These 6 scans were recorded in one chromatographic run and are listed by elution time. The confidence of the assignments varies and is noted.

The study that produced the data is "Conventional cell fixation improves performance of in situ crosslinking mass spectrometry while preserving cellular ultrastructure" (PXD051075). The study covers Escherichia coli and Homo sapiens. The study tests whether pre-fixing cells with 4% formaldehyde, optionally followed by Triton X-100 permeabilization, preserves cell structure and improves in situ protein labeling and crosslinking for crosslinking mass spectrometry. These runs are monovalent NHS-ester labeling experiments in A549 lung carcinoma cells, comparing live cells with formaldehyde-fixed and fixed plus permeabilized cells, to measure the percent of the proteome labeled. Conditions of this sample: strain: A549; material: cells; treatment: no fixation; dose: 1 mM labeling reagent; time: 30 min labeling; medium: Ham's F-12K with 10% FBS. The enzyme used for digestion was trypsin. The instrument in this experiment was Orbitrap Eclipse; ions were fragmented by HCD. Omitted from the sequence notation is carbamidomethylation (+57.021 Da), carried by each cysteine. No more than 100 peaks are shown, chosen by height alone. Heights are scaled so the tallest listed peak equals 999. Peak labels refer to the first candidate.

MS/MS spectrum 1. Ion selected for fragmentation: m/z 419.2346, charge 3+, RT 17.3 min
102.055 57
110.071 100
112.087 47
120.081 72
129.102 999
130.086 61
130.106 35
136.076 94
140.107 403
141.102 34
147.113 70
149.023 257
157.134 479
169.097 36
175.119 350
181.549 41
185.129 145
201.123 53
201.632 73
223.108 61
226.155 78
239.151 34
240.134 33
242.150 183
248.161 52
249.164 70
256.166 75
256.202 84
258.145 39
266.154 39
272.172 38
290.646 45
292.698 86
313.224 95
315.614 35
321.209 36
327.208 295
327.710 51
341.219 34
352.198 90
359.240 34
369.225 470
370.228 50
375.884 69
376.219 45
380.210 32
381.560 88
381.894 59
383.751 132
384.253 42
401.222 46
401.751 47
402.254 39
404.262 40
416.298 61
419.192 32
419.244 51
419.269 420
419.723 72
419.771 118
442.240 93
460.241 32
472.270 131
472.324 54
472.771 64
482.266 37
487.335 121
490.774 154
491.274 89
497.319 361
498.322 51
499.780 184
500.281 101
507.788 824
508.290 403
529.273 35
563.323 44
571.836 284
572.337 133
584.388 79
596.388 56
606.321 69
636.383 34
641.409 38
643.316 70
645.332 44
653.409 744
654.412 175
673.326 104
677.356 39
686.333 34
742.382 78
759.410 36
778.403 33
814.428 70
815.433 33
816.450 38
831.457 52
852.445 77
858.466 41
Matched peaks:
258.145,y3
226.155,b2
327.208,b3
686.333,b6
814.428,b7
499.780,b8^2
240.134,y3-H2O
490.774,b8-H2O^2
102.055,immonium E
491.274,b8-H2O^2 isotope
500.281,b8^2 isotope
815.433,b7 isotope
Leading candidate: KPTTEEKK(+56.03)PAA
P(correct): 0.40
Runners-up: anything else, probability 0.60

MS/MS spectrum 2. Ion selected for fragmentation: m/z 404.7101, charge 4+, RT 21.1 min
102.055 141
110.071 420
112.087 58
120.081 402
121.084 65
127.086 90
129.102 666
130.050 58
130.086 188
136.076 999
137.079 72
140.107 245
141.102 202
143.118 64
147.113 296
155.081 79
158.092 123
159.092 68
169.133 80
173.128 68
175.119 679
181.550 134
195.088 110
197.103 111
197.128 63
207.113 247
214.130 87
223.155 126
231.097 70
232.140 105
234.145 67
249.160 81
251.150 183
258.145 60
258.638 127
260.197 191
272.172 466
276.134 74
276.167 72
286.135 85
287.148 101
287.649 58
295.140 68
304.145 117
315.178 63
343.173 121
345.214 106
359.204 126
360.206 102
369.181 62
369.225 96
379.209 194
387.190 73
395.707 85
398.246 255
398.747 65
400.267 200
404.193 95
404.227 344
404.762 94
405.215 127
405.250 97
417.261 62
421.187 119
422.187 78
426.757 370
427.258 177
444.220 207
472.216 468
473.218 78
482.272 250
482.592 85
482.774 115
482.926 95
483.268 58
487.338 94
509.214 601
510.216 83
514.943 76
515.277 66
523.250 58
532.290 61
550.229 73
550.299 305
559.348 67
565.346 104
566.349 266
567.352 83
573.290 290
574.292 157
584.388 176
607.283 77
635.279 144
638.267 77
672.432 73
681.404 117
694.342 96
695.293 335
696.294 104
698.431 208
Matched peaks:
175.119,y1
272.172,y2
400.267,y3
584.388,y4
698.431,y5
398.246,y6^2
426.757,y7^2
214.130,b2
343.173,b3
472.216,b4
635.279,b5
158.092,y1-NH3
681.404,y5-NH3
482.272,y8-H2O^2
197.103,b2-NH3
315.178,a3
444.220,a4
607.283,a5
102.055,immonium E
112.087,immonium R-NH3
136.076,immonium Y
137.079,immonium Y isotope
398.747,y6^2 isotope
427.258,y7^2 isotope
473.218,b4 isotope
482.774,y8-H2O^2 isotope
Leading candidate: GREEYEGPNK(+56.03)KPR
P(correct): 0.85
Runners-up: anything else, probability 0.15
Calculated mass: 1614.8114 Da
Bonds covered: 11 of 12
Source protein: Splicing factor, proline- and glutamine-rich (SFPQ, P23246)
Residues: 694-706
Order not fixed by the main ion series: G1-R2

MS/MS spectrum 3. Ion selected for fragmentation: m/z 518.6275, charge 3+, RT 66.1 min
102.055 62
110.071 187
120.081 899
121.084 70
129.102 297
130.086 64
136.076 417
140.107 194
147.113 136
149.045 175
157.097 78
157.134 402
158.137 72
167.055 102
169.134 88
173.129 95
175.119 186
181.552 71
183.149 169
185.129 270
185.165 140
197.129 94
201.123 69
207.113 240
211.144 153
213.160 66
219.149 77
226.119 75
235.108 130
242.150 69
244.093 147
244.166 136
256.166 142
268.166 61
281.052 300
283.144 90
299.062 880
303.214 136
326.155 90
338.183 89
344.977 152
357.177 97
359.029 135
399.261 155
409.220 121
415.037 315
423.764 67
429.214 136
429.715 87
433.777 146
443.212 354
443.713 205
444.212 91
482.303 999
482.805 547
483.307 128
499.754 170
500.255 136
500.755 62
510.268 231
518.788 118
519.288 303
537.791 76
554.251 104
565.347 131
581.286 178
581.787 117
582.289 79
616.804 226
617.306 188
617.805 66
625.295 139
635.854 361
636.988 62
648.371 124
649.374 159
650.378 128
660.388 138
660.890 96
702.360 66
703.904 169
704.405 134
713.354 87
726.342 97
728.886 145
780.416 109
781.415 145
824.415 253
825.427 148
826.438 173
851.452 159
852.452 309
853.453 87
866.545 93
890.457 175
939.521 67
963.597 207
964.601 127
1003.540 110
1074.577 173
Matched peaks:
399.261,y3
866.545,y7
433.777,y7^2
963.597,y8
482.303,y8^2
660.388,y11^2
703.904,y12^2
235.108,b2
207.113,a2
357.177,internal LQD
444.212,internal SLQD
565.347,internal PPNKK
120.081,immonium F
121.084,immonium F isotope
482.805,y8^2 isotope
483.307,y8^2 2nd isotope
660.890,y11^2 isotope
704.405,y12^2 isotope
964.601,y8 isotope
Leading candidate: FSLQDPPNKKPK(+56.03)V
P(correct): 0.85
Runners-up: anything else, probability 0.15
Calculated mass: 1552.8613 Da
Bonds covered: 5 of 12
Source protein: UDP-glucose 6-dehydrogenase (UGDH, O60701)
Residues: 482-494
Order not fixed by the main ion series: L3-D5, P7-K10, P11-V13

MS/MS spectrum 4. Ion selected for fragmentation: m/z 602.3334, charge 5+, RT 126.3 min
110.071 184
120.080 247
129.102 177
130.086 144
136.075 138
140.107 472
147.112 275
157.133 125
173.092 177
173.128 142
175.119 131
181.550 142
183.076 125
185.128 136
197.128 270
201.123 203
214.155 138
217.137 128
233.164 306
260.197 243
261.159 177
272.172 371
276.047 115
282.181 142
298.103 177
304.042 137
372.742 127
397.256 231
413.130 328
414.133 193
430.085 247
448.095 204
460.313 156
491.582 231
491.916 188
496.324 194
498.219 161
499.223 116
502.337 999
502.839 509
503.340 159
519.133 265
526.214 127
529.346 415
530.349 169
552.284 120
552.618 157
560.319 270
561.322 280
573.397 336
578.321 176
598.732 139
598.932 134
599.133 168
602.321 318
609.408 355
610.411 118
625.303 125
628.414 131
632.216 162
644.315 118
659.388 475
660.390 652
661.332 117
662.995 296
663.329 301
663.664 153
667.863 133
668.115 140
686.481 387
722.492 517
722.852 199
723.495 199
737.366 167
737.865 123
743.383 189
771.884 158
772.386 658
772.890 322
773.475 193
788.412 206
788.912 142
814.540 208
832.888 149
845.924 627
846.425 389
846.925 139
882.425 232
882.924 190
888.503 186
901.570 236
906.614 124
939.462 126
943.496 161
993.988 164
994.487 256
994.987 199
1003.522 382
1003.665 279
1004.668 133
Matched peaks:
147.112,y1
260.197,y2
397.256,y3
496.324,y4
609.408,y5
722.492,y6
906.614,y7
1003.665,y8
502.337,y8^2
129.102,y1-H2O
130.086,y1-NH3
737.366,b13-NH3^2
993.988,b18-H2O^2
994.487,b18-NH3^2
214.155,a2
598.732,precursor-H2O^5
598.932,precursor-NH3^5
110.071,immonium H
502.839,y8^2 isotope
503.340,y8^2 2nd isotope
599.133,precursor-NH3^5 isotope
610.411,y5 isotope
723.495,y6 isotope
737.865,b13-NH3^2 isotope
994.987,b18-NH3^2 isotope
1004.668,y8 isotope
Leading candidate: QLVARPDVVEMHDVTAQDPK(+56.03)LLVHLK
P(correct): 0.40
Runners-up: anything else, probability 0.60

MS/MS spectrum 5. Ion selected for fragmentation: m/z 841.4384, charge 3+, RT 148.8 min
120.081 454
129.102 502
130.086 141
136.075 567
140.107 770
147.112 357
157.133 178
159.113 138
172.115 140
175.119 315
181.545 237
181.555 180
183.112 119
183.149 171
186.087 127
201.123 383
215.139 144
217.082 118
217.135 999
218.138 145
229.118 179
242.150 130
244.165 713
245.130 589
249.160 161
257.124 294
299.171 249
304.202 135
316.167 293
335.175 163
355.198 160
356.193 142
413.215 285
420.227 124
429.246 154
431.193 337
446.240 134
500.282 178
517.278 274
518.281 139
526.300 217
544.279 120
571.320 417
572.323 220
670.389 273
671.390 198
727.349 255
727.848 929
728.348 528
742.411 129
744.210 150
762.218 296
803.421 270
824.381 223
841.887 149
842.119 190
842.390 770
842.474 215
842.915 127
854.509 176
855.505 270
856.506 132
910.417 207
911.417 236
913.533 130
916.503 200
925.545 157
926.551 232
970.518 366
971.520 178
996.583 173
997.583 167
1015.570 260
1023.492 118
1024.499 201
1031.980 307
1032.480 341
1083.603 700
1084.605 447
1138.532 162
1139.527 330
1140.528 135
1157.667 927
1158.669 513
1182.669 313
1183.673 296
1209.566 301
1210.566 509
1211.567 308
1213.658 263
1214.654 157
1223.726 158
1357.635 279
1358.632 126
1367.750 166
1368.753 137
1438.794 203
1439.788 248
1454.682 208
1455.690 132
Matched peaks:
147.112,y1
244.165,y2
429.246,y4
500.282,y5
571.320,y6
670.389,y7
854.509,y8
925.545,y9
996.583,y10
446.240,b3
517.278,b4
129.102,y1-H2O
130.086,y1-NH3
157.133,a1
304.202,a2
242.150,internal VAA
257.124,internal AQG
299.171,internal NAL
356.193,internal VAAN
120.081,immonium F
136.075,immonium Y
518.281,b4 isotope
572.323,y6 isotope
671.390,y7 isotope
997.583,y10 isotope
Leading candidate: K(+56.03)FNALFAQGNYSEAAK(+56.03)VAANAPK
P(correct): 0.85
Runners-up: anything else, probability 0.15
Calculated mass: 2521.2965 Da
Bonds covered: 11 of 22
Source protein: Clathrin heavy chain 1 (CLTC, Q00610)
Residues: 367-389
Order not fixed by the main ion series: K1-N3, L5-E13, N20-A21

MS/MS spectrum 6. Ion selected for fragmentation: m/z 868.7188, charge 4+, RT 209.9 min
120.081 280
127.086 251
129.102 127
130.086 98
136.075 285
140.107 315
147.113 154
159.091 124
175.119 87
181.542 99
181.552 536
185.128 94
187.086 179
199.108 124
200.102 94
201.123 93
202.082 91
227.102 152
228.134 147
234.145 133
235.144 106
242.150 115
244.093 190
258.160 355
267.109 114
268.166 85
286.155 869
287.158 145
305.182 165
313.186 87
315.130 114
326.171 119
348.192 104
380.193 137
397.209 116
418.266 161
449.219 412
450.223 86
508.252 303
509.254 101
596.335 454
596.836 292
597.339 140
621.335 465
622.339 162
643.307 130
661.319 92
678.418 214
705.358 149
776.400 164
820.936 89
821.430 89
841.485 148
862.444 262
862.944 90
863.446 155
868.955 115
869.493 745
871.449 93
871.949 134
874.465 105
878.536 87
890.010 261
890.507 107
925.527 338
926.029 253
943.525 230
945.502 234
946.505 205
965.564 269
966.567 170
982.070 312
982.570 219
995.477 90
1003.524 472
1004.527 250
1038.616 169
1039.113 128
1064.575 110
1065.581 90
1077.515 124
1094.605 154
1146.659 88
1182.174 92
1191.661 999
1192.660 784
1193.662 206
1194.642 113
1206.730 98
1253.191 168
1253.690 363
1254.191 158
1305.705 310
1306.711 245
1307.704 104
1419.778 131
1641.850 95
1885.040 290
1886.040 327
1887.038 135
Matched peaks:
147.113,y1
234.145,y2
305.182,y3
418.266,y4
678.418,y6
878.536,y8
965.564,y9
1094.605,y10
1191.661,y11
596.335,y11^2
1305.705,y12
286.155,b2
449.219,b3
862.444,b7
871.449,b15^2
129.102,y1-H2O
130.086,y1-NH3
201.123,y4-NH3^2
258.160,a2
313.186,internal LAQ
348.192,internal SLF
661.319,internal PESSLF
120.081,immonium F
136.075,immonium Y
159.091,immonium W
287.158,b2 isotope
450.223,b3 isotope
596.836,y11^2 isotope
597.339,y11^2 2nd isotope
863.446,b7 isotope
871.949,b15^2 isotope
966.567,y9 isotope
1192.660,y11 isotope
1193.662,y11 2nd isotope
1306.711,y12 isotope
1307.704,y12 2nd isotope
Leading candidate: VWYVSNIDGTHIAK(+56.03)TLAQLNPESSLFIIASK
P(correct): 0.85
Runners-up: anything else, probability 0.15
Calculated mass: 3470.8450 Da
Bonds covered: 14 of 30
Source protein: Glucose-6-phosphate isomerase (GPI, P06744)
Residues: 181-211
Order not fixed by the main ion series: V1-W2, V4-I7, D8-T15, L16-L19, S24-L25, F26-I27